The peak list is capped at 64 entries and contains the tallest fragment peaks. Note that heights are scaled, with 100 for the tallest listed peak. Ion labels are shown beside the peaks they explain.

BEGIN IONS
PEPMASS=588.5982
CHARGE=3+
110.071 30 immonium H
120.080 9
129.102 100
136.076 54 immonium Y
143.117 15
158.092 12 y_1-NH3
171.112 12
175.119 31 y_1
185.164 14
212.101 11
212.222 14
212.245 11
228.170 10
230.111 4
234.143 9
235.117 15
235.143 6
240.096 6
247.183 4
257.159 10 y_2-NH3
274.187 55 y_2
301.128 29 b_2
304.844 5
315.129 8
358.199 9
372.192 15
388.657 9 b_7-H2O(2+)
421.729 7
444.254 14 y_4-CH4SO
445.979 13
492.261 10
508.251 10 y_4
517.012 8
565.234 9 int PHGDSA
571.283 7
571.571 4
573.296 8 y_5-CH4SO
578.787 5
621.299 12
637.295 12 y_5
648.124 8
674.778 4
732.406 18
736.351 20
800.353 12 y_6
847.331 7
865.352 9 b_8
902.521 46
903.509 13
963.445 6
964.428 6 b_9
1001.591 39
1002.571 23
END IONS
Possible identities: {"YHPHGDSAVYESM[Oxidation]VR": "99%"}
Modifications: oxidation on M13; Molecular formula: C76H110N22O25S; Cleavages seen: 7 of 14; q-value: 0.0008; Measured neutral mass: 1762.773 Da

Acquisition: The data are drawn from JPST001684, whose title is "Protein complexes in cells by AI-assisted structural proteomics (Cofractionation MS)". Sample: Bacillus subtilis subsp. subtilis str. 168. Sample details: strain: 168. The proteins had been digested by trypsin. Acquisition instrument: Q Exactive.